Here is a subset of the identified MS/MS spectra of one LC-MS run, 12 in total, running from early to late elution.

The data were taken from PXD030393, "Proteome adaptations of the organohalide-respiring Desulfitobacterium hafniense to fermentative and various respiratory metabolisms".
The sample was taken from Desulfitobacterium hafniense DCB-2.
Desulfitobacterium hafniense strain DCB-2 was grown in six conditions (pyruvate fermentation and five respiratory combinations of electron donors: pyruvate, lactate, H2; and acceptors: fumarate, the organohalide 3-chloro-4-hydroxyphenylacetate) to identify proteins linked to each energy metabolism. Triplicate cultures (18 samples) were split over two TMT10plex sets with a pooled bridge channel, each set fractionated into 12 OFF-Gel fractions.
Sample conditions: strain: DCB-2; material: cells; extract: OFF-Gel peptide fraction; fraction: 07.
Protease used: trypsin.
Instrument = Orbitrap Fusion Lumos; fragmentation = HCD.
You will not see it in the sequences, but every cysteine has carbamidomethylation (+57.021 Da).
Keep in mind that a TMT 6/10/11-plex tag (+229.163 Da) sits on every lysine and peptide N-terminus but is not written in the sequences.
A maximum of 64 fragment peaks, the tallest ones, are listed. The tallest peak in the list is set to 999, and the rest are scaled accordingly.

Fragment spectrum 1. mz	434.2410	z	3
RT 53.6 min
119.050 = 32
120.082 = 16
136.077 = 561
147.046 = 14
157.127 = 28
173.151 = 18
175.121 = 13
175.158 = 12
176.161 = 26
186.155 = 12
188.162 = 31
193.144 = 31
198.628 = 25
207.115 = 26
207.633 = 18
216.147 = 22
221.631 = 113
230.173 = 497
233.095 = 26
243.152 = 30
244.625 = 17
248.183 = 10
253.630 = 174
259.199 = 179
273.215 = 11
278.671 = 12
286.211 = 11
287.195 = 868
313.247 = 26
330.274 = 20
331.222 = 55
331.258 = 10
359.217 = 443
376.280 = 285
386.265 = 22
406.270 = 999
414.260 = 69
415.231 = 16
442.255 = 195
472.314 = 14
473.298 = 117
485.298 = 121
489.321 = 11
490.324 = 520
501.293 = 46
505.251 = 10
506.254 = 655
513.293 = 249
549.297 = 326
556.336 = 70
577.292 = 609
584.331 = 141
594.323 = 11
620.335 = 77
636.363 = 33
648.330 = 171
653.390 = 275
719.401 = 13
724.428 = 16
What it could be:
* EM(+15.99)AAYNK | 0.99
Mods: oxidation on M2
Chemical formula: C51[13C]8H95N11[15N]2O17S
Error: +8.7 ppm
Backbone bonds with an ion: 6 of 6
Organism: Desulfitobacterium hafniense
Observed mass: 1299.701 Da
Residues whose order the peaks leave open: none
Peak assignments:
136.077: imm. Y
230.173: whole tag
331.222: a1
359.217: b1
376.280: y1
442.255: b2-CH4SO
472.314: y2-H2O
473.298: y2-NH3
490.324: y2
506.254: b2
513.293: b3-CH4SO
549.297: a3
577.292: b3
584.331: b4-CH4SO
620.335: a4
636.363: y3-NH3
648.330: b4
653.390: y3
724.428: y4

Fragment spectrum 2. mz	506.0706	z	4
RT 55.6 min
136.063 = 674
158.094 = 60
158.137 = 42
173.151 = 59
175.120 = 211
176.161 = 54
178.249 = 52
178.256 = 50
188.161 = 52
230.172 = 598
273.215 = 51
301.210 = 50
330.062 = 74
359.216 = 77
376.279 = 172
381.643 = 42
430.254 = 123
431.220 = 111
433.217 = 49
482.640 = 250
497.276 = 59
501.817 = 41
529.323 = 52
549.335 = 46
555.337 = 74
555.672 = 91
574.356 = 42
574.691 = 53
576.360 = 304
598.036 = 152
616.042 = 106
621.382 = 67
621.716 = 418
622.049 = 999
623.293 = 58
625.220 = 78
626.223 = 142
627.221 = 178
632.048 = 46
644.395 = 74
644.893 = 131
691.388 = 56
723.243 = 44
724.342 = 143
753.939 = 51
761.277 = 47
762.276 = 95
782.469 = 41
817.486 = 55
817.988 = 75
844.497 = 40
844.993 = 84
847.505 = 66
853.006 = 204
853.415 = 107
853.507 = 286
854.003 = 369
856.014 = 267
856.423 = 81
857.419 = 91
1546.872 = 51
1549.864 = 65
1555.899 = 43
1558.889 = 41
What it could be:
* AEVSKKDAEK | 0.90
Mods: only the fixed ones
Chemical formula: C78[13C]16H161N17[15N]4O26
Error: +9.5 ppm
Backbone bonds with an ion: 6 of 9
Organism: Desulfitobacterium hafniense
Observed mass: 2020.253 Da
Residues whose order the peaks leave open: S4-K6, A8-E9
Peak assignments:
230.172: whole tag
273.215: a1
301.210: b1
376.279: y1
430.254: b2
482.640: b7+++
501.817: precursor-NH3++++
529.323: b3
549.335: b9+++
574.356: y9+++
574.691: y9+++ isotope
576.360: y3
691.388: y4

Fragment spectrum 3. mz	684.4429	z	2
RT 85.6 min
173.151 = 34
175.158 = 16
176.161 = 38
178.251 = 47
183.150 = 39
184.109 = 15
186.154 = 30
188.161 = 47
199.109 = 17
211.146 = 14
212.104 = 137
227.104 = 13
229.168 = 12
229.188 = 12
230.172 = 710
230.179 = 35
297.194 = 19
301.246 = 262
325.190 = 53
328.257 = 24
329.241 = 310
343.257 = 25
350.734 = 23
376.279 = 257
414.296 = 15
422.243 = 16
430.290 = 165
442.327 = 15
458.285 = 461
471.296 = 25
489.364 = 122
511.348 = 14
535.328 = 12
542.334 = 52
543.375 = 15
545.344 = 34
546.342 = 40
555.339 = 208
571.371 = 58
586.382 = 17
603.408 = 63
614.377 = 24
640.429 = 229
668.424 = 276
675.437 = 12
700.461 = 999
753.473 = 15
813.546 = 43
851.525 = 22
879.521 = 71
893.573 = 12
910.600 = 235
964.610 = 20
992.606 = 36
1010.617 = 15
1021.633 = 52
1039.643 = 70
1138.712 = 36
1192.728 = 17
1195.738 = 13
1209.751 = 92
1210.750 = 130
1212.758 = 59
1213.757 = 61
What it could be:
* VEPIPNIK | 0.99
Mods: only the fixed ones
Chemical formula: C58[13C]8H112N12[15N]2O16
Error: +9.0 ppm
Backbone bonds with an ion: 7 of 7
Organism: Desulfitobacterium hafniense
Observed mass: 1366.871 Da
Residues whose order the peaks leave open: none
Peak assignments:
183.150: int PI-CO
184.109: int PN-CO
199.109: int EP-CO
211.146: int PI
212.104: int PN
227.104: int EP
230.172: whole tag
301.246: a1
325.190: int IPN
329.241: b1
350.734: y4++
376.279: y1
422.243: int PIPN
430.290: a2
458.285: b2
489.364: y2
535.328: int PIPNI
555.339: b3
586.382: y3-NH3
603.408: y3
640.429: a4
668.424: b4
675.437: precursor-H2O++
700.461: y4
813.546: y5
851.525: a6
879.521: b6
893.573: y6-NH3
910.600: y6
964.610: a7
992.606: b7
1021.633: y7-H2O
1039.643: y7

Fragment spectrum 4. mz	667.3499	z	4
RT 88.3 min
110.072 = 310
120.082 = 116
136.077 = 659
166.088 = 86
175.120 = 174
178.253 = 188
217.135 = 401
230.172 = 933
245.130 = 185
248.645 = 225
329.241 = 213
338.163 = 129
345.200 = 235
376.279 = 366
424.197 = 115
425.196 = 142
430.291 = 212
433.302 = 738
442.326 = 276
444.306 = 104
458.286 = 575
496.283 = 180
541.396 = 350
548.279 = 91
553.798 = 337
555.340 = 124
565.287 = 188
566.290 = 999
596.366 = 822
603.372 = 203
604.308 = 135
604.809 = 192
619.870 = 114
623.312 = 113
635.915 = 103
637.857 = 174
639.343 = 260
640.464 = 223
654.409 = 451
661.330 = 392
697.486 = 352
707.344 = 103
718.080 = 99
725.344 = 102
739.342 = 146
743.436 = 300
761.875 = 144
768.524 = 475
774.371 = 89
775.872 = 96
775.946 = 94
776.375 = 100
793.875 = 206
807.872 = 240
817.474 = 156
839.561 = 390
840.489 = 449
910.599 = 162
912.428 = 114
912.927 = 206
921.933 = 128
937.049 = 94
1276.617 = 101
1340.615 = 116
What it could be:
* DIPVYSM(+15.99)CEHHLVPFYGK | 0.99
Mods: oxidation on M7
Chemical formula: C117[13C]8H186N26[15N]2O32S2
Error: +10.0 ppm
Backbone bonds with an ion: 13 of 17
Organism: Desulfitobacterium hafniense
Observed mass: 2665.370 Da
Residues whose order the peaks leave open: S6-E9, L12-V13
Peak assignments:
110.072: imm. H
120.082: imm. F
136.077: imm. Y
230.172: whole tag
345.200: b1
376.279: y1
430.291: a2
433.302: y2
458.286: b2
555.340: b3
596.366: y3
654.409: b4
739.342: b10++
743.436: y4
807.872: b11++
817.474: b5
840.489: y5
1276.617: b9-CH4SO
1340.615: b9

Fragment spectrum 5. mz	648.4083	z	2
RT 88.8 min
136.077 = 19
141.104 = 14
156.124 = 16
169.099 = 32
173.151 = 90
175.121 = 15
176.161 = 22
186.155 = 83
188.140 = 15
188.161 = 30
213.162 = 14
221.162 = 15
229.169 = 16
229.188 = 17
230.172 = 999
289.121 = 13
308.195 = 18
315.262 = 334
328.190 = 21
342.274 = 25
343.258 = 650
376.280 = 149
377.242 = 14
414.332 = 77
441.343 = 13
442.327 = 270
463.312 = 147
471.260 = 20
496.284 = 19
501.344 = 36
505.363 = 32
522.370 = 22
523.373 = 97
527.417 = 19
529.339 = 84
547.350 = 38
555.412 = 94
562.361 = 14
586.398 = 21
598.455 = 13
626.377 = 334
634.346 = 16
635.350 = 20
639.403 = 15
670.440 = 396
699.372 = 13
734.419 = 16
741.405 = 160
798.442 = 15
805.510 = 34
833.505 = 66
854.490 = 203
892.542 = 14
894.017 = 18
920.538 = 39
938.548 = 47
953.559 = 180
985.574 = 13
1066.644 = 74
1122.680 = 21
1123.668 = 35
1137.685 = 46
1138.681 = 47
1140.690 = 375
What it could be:
* LVLDYSK | 0.99
Mods: only the fixed ones
Chemical formula: C55[13C]8H104N10[15N]2O16
Error: +9.1 ppm
Backbone bonds with an ion: 6 of 6
Organism: Desulfitobacterium hafniense
Observed mass: 1294.802 Da
Residues whose order the peaks leave open: none
Peak assignments:
136.077: imm. Y
213.162: int VL
230.172: whole tag
315.262: a1
328.190: int VLD
343.258: b1
376.280: y1
414.332: a2
442.327: b2
463.312: y2
527.417: a3
555.412: b3
626.377: y3
639.403: precursor-H2O++
670.440: b4
741.405: y4
805.510: a5
833.505: b5
854.490: y5
892.542: a6
920.538: b6
953.559: y6

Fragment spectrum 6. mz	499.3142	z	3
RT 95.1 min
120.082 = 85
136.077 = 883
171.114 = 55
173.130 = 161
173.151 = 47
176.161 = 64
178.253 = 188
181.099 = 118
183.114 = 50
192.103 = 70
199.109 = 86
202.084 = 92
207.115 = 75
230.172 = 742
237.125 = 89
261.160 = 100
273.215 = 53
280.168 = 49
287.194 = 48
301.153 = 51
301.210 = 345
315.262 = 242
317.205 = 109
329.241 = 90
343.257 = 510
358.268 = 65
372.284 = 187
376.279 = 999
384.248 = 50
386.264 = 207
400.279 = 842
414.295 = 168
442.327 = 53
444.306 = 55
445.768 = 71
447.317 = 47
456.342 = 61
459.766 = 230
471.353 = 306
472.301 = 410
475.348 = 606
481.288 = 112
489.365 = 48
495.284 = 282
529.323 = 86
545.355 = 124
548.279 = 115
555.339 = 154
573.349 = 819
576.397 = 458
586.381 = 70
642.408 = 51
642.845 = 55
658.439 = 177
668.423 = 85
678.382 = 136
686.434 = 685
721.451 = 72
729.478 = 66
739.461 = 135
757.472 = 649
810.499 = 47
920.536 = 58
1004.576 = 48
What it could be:
* LETLAYTVK | 0.99
Mods: only the fixed ones
Chemical formula: C64[13C]8H120N12[15N]2O19
Error: +9.6 ppm
Backbone bonds with an ion: 8 of 8
Organism: Desulfitobacterium hafniense
Observed mass: 1494.921 Da
Residues whose order the peaks leave open: none
Peak assignments:
136.077: imm. Y
230.172: whole tag
315.262: a1
343.257: b1
358.268: y1-H2O
376.279: y1
444.306: a2
472.301: b2
475.348: y2
545.355: a3
555.339: b3-H2O
573.349: b3
576.397: y3
658.439: a4
668.423: b4-H2O
686.434: b4
721.451: y4-H2O
729.478: a5
739.461: y4
757.472: b5
810.499: y5
920.536: b6

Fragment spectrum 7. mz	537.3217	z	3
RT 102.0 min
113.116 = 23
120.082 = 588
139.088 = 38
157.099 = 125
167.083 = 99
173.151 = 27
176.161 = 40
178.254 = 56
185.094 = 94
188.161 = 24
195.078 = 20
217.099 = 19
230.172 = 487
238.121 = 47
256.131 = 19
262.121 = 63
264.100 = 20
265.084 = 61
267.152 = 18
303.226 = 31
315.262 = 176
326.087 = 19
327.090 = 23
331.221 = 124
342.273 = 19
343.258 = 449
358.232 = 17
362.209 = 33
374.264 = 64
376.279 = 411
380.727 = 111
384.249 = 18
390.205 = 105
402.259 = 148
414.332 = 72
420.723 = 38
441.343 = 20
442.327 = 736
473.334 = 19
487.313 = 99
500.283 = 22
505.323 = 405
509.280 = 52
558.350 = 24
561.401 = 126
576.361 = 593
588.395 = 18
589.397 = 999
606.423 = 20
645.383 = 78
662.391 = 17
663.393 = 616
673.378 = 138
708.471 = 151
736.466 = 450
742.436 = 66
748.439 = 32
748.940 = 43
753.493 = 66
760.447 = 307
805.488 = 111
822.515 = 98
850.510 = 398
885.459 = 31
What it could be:
* IVFFNPSAEK | 0.99
Mods: only the fixed ones
Chemical formula: C71[13C]8H122N14[15N]2O19
Error: +9.4 ppm
Backbone bonds with an ion: 9 of 9
Organism: Desulfitobacterium hafniense
Observed mass: 1608.943 Da
Residues whose order the peaks leave open: none
Peak assignments:
120.082: imm. F
157.099: int PS-CO
167.083: int PS-H2O
185.094: int PS
230.172: whole tag
238.121: int PSA-H2O
256.131: int PSA
262.121: int FN
315.262: a1
343.258: b1
376.279: y1
380.727: y5++
414.332: a2
442.327: b2
487.313: y2-H2O
505.323: y2
558.350: y3-H2O
561.401: a3
576.361: y3
589.397: b3
645.383: y4-H2O
663.393: y4
708.471: a4
736.466: b4
742.436: y5-H2O
760.447: y5
822.515: a5
850.510: b5

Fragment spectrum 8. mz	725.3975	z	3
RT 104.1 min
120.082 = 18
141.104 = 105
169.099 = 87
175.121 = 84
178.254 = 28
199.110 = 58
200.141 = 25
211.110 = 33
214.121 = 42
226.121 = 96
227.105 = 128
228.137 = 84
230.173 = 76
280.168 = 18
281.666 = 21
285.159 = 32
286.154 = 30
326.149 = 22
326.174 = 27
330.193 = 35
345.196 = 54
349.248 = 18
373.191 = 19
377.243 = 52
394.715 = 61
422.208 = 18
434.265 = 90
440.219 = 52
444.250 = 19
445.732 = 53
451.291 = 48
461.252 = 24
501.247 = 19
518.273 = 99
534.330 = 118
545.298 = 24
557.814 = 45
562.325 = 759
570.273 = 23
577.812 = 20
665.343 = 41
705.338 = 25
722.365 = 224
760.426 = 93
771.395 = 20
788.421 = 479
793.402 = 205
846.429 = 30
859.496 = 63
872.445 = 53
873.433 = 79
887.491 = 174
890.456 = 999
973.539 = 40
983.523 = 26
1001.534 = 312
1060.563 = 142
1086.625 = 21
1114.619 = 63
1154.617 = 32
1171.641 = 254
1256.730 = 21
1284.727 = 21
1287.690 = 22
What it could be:
* FGQPEVNLGIPAGFGGTQR | 0.99
Mods: only the fixed ones
Chemical formula: C95[13C]4H153N26[15N]O28
Error: +10.3 ppm
Backbone bonds with an ion: 15 of 18
Organism: Desulfitobacterium hafniense
Observed mass: 2173.171 Da
Residues whose order the peaks leave open: P4-E5, G16-Q18
Peak assignments:
120.082: imm. F
141.104: int PA-CO
169.099: int PA
175.121: y1
199.110: int PE-CO
200.141: int NL-CO
214.121: int VN
226.121: int QP
227.105: int PE
228.137: int NL
230.173: whole tag
285.159: int NLG
286.154: y2-NH3
326.174: int PEV
349.248: a1
373.191: int PAGF
377.243: b1
434.265: b2
440.219: int PEVN
445.732: y9++
461.252: y4
501.247: y5-NH3
518.273: y5
534.330: a3
545.298: b3-NH3
562.325: b3
665.343: y6
705.338: y7-NH3
722.365: y7
760.426: a5
771.395: b5-NH3
788.421: b5
793.402: y8
859.496: a6
872.445: y9-H2O
873.433: y9-NH3
887.491: b6
890.456: y9
973.539: a7
983.523: b7-H2O
1001.534: b7
1060.563: y11
1086.625: a8
1114.619: b8
1154.617: b9-NH3
1171.641: b9
1256.730: a10
1284.727: b10
1287.690: y13

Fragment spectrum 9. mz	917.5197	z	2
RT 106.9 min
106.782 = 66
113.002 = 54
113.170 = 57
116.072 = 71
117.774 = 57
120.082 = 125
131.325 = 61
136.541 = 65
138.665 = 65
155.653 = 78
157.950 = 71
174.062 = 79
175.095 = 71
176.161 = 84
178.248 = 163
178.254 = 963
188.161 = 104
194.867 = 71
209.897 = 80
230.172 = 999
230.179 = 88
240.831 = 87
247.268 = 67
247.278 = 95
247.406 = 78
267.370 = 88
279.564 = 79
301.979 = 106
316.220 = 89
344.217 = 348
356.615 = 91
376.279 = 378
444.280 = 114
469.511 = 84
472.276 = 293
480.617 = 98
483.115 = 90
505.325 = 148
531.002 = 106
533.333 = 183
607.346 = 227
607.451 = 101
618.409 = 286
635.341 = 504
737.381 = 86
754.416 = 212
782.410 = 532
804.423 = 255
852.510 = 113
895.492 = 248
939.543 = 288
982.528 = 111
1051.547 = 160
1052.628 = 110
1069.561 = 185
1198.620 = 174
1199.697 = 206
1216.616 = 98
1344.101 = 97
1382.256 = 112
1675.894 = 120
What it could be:
* NQYFISSFIEK | 0.99
Mods: only the fixed ones
Chemical formula: C81[13C]8H134N16[15N]2O23
Error: +9.3 ppm
Backbone bonds with an ion: 10 of 10
Organism: Desulfitobacterium hafniense
Observed mass: 1833.025 Da
Residues whose order the peaks leave open: none
Peak assignments:
120.082: imm. F
230.172: whole tag
316.220: a1
344.217: b1
376.279: y1
444.280: a2
472.276: b2
505.325: y2
607.346: a3
618.409: y3
635.341: b3
754.416: a4
782.410: b4
852.510: y5
895.492: b5
939.543: y6
982.528: b6
1051.547: b7-H2O
1052.628: y7
1069.561: b7
1198.620: b8-H2O
1199.697: y8

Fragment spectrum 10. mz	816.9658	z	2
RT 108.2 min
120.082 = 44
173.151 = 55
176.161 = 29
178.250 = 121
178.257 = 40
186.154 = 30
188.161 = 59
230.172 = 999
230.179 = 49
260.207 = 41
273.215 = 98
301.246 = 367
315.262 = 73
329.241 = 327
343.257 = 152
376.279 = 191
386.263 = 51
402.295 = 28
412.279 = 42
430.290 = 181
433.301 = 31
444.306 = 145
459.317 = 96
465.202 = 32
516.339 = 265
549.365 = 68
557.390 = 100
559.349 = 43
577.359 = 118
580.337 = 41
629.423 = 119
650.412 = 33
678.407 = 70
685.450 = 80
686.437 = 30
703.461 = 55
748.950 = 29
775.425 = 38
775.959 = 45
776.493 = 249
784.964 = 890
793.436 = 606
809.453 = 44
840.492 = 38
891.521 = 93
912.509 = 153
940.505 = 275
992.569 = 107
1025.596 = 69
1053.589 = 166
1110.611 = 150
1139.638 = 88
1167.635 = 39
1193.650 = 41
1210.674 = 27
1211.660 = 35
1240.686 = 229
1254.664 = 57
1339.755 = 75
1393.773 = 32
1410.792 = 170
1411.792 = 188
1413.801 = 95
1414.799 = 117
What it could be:
* VTFTDFLGM(+15.99)K | 0.99
Mods: oxidation on M9
Chemical formula: C70[13C]8H123N13[15N]2O20S
Error: +10.5 ppm
Backbone bonds with an ion: 9 of 9
Organism: Desulfitobacterium hafniense
Observed mass: 1631.917 Da
Residues whose order the peaks leave open: none
Peak assignments:
120.082: imm. F
230.172: whole tag
301.246: a1
329.241: b1
376.279: y1
402.295: a2
412.279: b2-H2O
430.290: b2
459.317: y2-CH4SO
465.202: int TFTD
516.339: y3-CH4SO
549.365: a3
559.349: b3-H2O
577.359: b3
580.337: y3
629.423: y4-CH4SO
650.412: a4
678.407: b4
775.425: b5-H2O
776.493: y5-CH4SO
784.964: precursor-CH4SO++
793.436: b5
840.492: y5
891.521: y6-CH4SO
912.509: a6
940.505: b6
992.569: y7-CH4SO
1025.596: a7
1053.589: b7
1110.611: b8
1139.638: y8-CH4SO
1193.650: b9-CH4SO
1240.686: y9-CH4SO

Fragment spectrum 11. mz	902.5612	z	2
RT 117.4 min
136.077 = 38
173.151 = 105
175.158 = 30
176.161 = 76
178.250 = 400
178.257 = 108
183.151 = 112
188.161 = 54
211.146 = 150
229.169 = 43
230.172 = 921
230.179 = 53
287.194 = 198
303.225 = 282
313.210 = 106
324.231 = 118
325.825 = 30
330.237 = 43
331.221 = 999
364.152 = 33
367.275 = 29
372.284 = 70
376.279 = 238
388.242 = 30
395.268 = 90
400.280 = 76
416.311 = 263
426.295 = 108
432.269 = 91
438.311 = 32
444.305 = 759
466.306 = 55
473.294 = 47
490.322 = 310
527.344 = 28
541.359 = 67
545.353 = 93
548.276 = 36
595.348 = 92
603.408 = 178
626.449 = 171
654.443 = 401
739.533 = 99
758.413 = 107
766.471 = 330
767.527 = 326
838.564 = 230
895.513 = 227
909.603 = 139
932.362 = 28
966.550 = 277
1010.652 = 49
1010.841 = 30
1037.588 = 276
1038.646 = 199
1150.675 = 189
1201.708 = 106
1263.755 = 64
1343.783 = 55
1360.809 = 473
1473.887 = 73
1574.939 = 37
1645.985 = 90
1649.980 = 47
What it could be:
* TLPLLAAEYLNK | 0.99
Mods: only the fixed ones
Chemical formula: C79[13C]8H144N16[15N]2O22
Error: +9.2 ppm
Backbone bonds with an ion: 11 of 11
Organism: Desulfitobacterium hafniense
Observed mass: 1803.108 Da
Residues whose order the peaks leave open: none
Peak assignments:
136.077: imm. Y
183.151: int LP-CO
211.146: int LP
230.172: whole tag
303.225: a1
324.231: int LPL
331.221: b1
364.152: int AEY
376.279: y1
395.268: int PLLA
416.311: a2
426.295: b2-H2O
444.305: b2
466.306: int PLLAA
473.294: y2-NH3
490.322: y2
541.359: b3
595.348: int PLLAAE
603.408: y3
626.449: a4
654.443: b4
739.533: a5
766.471: y4
767.527: b5
838.564: b6
895.513: y5
909.603: b7
966.550: y6
1010.652: a8
1037.588: y7
1038.646: b8
1150.675: y8
1201.708: b9
1263.755: y9
1343.783: y10-NH3
1360.809: y10
1473.887: y11

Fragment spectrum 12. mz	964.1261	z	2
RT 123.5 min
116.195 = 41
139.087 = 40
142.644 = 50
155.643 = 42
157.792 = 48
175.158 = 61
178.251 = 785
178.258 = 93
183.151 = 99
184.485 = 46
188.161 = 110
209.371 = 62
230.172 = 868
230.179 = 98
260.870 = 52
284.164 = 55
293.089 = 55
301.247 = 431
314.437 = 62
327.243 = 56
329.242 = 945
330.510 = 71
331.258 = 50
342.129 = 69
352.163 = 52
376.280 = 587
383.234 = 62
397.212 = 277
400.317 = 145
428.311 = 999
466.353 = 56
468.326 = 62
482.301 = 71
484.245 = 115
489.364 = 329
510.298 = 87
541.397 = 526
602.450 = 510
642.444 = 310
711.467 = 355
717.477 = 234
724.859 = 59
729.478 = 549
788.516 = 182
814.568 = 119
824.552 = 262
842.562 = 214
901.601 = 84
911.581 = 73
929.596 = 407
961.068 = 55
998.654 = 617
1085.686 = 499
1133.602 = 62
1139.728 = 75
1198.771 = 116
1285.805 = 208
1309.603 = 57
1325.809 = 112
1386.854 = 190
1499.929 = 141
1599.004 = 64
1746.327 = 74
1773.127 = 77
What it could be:
* VVITSISPLADLIK | 0.99
Mods: only the fixed ones
Chemical formula: C84[13C]8H161N17[15N]2O24
Error: +10.7 ppm
Backbone bonds with an ion: 13 of 13
Organism: Desulfitobacterium hafniense
Observed mass: 1926.238 Da
Residues whose order the peaks leave open: none
Peak assignments:
230.172: whole tag
301.247: a1
329.242: b1
376.280: y1
397.212: int PLAD
400.317: a2
428.311: b2
489.364: y2
510.298: int PLADL
541.397: b3
602.450: y3
642.444: b4
711.467: b5-H2O
717.477: y4
729.478: b5
788.516: y5
814.568: a6
824.552: b6-H2O
842.562: b6
901.601: y6
911.581: b7-H2O
929.596: b7
998.654: y7
1085.686: y8
1139.728: b9
1198.771: y9
1285.805: y10
1325.809: b11
1386.854: y11
1499.929: y12
1599.004: y13